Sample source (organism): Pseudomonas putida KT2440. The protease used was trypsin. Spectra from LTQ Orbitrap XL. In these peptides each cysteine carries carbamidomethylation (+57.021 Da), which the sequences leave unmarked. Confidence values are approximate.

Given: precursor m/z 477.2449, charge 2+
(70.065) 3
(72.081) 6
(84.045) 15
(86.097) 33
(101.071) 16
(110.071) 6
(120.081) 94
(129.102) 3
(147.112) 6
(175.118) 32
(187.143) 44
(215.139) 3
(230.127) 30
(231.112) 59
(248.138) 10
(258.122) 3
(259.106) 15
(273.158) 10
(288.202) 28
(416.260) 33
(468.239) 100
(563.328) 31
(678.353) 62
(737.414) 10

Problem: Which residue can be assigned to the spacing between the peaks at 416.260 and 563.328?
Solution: The residue mass of phenylalanine (F) is 147.068, which matches the gap of 147.068.

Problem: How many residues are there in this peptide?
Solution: It has 7 residues.

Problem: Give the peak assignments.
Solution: imm(Q-NH3) = 84.045, imm(L/I) = 86.097, a1 = 101.071, imm(F) = 120.081, y1 = 175.118, a2 = 248.138, b2-H2O = 258.122, b2-NH3 = 259.106, y2 = 288.202, y3 = 416.260, prec-H2O 2+ = 468.239, y4 = 563.328, y5 = 678.353

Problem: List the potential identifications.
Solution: QFDFQLR
Est. probability: 0.99
Close rivals: none in contention

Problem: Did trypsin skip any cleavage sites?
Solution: None present.